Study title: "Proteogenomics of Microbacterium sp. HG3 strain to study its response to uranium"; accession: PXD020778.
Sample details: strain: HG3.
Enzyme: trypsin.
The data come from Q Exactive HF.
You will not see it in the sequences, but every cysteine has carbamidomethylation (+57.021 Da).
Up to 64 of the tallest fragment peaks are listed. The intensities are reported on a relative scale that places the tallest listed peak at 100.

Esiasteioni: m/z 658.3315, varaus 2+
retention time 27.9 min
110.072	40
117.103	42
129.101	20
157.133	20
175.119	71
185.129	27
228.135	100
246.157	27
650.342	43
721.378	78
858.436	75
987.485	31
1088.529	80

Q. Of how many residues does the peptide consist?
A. Length: 11 residues.

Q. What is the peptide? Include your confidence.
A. VQTEHAWFAAR (prob. 0.99)

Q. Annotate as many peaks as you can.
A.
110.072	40 [Imm-H]
117.103	42 [?]
129.101	20 [?]
157.133	20 [?]
175.119	71 [y1]
185.129	27 [?]
228.135	100 [b2]
246.157	27 [y2]
650.342	43 [y5]
721.378	78 [y6]
858.436	75 [y7]
987.485	31 [y8]
1088.529	80 [y9]

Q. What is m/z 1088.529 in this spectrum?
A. m/z 1088.529: y9, the last 9 residues (TEHAWFAAR), charge 1+.